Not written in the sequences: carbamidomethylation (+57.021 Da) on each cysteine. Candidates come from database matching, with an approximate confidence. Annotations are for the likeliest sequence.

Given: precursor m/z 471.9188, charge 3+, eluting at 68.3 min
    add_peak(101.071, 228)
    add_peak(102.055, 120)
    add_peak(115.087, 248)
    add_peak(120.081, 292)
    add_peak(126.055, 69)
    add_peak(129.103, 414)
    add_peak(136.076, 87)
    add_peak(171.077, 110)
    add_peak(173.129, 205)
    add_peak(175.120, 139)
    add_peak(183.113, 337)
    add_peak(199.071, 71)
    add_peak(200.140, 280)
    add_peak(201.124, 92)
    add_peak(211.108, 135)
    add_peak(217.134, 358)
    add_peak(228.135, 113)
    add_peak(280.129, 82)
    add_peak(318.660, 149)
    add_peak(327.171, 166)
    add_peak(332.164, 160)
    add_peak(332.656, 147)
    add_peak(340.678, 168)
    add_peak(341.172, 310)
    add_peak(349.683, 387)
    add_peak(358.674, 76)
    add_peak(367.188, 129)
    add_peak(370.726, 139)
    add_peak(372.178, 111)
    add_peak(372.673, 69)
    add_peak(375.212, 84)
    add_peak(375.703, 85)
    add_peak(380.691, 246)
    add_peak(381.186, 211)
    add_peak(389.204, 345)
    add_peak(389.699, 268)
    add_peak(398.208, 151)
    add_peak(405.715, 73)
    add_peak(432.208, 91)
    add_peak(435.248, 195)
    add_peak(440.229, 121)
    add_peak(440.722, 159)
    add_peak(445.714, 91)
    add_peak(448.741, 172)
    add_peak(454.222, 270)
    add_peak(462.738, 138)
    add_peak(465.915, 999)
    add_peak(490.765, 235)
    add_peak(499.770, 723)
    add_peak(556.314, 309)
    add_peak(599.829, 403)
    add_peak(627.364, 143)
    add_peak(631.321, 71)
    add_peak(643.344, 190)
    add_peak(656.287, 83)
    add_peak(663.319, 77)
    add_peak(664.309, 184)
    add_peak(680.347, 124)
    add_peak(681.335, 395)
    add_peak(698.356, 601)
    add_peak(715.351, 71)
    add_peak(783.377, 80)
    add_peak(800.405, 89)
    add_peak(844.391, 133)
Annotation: 175.120 is y1+ +R, 627.364 is y4+ +FK(+14.02)Y, 370.726 is y5++ +I, 435.248 is y6++ +E, 499.770 is y7++ +E, 556.314 is y8++ +L, 599.829 is y9++ +S, 643.344 is y10++ +S, 490.765 is y7-H2O++, 199.071 is b2-NH3+, 398.208 is b4-H2O+, 656.287 is b6-H2O+, 101.071 is a1+, 465.915 is prec-H2O+++, 372.178 is internal LEE, 102.055 is immonium E, 120.081 is immonium F, 136.076 is immonium Y
Peptide matches:
* QSSLEEIFK(+14.02)YR 0.85
* another sequence or form 0.15
Mods: methylation on K9; Matched intensity: 36%; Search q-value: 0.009

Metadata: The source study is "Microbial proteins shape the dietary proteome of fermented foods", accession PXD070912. Bead-beating lysis in 5% SDS, S-Trap digestion with trypsin, 1 µg peptides on 75 cm PepMap C18 nanoLC, 140 min gradient, Orbitrap Exploris 480 DDA top-15. Conditions of this sample: material: tempeh; extract: SDS lysate, S-Trap tryptic peptides. Proteolysis: trypsin. Acquisition details: instrument Orbitrap Exploris 480, fragmentation HCD.